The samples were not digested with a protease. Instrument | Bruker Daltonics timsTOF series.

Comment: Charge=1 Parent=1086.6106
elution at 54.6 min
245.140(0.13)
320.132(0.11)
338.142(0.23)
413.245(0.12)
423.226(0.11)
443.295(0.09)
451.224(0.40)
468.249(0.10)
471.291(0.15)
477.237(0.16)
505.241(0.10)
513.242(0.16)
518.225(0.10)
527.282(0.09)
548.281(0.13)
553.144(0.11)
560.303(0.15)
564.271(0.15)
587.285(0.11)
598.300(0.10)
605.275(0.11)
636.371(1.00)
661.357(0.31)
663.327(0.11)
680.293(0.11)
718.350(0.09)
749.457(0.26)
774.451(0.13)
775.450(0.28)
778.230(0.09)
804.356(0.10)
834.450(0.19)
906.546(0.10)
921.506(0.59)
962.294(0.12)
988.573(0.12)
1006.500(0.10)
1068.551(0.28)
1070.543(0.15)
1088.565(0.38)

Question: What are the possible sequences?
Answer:
#1 AEHIPLLFF (confidence 0.90)

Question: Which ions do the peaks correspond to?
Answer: 338.142 b3; 423.226 a4; 451.224 b4; 471.291 internal-PLLF; 477.237 internal-EHIP; 548.281 b5; 636.371 y5; 661.357 b6; 749.457 y6; 774.451 b7; 921.506 b8; 1068.551 precursor-H2O

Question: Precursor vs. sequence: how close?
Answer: Against the calculated m/z of 1086.5982, the error is +11.4 ppm.

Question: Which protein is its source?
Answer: All-trans-retinol 13,14-reductase (RETSAT, Q6NUM9), residues 432 to 440.

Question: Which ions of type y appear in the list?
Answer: y5 and y6.

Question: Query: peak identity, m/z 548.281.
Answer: The annotation at m/z 548.281 is b5, which stands for the first 5 residues (AEHIP), charge 1+.